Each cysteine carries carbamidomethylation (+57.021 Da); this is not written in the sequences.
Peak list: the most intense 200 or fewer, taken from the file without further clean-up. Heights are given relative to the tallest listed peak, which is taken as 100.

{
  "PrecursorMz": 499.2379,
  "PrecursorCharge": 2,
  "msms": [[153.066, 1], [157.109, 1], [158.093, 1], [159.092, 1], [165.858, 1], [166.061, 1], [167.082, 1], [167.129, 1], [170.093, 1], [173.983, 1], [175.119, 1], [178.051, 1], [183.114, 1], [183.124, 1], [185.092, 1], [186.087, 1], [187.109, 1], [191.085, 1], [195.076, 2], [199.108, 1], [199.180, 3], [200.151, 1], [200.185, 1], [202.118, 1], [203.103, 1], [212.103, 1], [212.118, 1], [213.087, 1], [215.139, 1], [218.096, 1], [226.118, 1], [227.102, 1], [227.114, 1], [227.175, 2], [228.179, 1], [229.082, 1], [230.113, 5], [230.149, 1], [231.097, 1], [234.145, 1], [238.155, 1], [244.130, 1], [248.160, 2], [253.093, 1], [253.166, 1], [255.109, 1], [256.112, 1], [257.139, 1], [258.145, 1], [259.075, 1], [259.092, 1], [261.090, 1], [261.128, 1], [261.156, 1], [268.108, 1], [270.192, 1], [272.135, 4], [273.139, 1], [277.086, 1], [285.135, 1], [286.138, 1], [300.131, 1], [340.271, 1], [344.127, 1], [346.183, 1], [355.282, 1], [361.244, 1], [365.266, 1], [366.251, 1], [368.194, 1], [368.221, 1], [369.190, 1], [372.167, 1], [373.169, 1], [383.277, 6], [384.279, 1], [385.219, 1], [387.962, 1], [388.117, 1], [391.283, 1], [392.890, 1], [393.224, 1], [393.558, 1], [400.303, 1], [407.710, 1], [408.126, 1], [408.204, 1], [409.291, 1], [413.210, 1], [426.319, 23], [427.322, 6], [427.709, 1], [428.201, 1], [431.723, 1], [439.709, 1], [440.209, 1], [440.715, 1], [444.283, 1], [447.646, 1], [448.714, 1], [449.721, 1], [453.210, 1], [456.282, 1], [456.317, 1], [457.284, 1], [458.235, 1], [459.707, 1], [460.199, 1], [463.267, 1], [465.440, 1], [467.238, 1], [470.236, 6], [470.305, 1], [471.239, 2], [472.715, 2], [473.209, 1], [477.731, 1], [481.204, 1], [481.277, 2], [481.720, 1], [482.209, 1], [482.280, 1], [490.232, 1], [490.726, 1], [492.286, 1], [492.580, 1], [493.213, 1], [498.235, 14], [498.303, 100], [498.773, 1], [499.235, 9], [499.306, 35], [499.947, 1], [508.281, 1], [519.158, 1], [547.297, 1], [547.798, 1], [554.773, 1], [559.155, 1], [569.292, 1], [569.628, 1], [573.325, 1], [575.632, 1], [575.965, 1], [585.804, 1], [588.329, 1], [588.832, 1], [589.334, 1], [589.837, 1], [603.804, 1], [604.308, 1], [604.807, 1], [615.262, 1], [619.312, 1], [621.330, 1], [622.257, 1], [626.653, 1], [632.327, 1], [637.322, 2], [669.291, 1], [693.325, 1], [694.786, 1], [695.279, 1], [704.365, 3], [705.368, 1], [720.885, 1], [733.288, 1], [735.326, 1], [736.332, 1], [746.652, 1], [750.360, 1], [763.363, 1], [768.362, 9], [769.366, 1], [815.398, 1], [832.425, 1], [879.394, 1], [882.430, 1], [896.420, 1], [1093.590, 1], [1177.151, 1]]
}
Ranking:
* TQMEM(+15.99)LTK - confident, 99%
Modified residues: oxidation on M5 | Molecular formula: C40H72N10O15S2 | Calculated mass: 996.4620 Da | Matched intensity: 14% | Cleavages seen: 6 of 7 | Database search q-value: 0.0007 | Protein match: DNA repair protein RAD50 (RAD50, Q92878) | Order not shown by the fragments: T7-K8
Peak assignments: 248.160 (y2), 361.244 (y3), 508.281 (y4), 637.322 (y5), 768.362 (y6), 896.420 (y7), 448.714 (y7^2+), 230.113 (b2), 230.149 (y2-H2O), 444.283 (y4-CH4SO), 573.325 (y5-CH4SO), 619.312 (y5-H2O), 704.365 (y6-CH4SO), 832.425 (y7-CH4SO), 879.394 (y7-NH3), 439.709 (y7-H2O^2+), 212.103 (b2-H2O), 213.087 (b2-NH3), 344.127 (b3-NH3), 733.288 (b6-NH3), 202.118 (a2), 467.238 (parent-CH4SO^2+), 490.232 (parent-H2O^2+), 490.726 (parent-NH3^2+), 499.235 (parent^2+), 408.126 (int. MEM(+15.99)), 440.209 (y7-H2O^2+ M+1), 705.368 (y6-CH4SO M+1), 769.366 (y6 M+1)

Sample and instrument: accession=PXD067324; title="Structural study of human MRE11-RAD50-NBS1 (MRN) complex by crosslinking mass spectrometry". Sample organism: Homo sapiens. The digestion used trypsin. Data were collected on Orbitrap Exploris 480. Fragment m/z values are singly charged equivalents where a charge could be assigned, and as recorded otherwise.